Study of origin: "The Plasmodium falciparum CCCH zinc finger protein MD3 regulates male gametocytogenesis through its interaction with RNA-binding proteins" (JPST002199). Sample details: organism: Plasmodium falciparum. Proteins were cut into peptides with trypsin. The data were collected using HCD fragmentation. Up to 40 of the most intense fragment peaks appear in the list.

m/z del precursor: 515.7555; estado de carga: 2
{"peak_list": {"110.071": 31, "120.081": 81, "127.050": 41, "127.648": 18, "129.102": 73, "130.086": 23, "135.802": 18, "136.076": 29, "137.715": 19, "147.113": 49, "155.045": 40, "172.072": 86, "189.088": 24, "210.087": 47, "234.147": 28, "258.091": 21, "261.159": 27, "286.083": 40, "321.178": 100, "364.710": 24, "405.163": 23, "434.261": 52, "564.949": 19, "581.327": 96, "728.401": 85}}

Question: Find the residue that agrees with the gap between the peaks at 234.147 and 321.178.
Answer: The spacing of 87.031 matches serine (S), whose residue mass is 87.032.

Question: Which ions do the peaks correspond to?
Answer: 147.113 y1, 234.147 y2, 321.178 y3, 434.261 y4, 581.327 y5, 728.401 y6, 364.710 y6^2, 172.072 b2, 129.102 y1-H2O, 130.086 y1-NH3, 155.045 b2-NH3, 286.083 b3-NH3, 261.159 internal-FI, 120.081 F immonium

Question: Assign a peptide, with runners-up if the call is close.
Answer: {"GNMFFISSK": 0.99}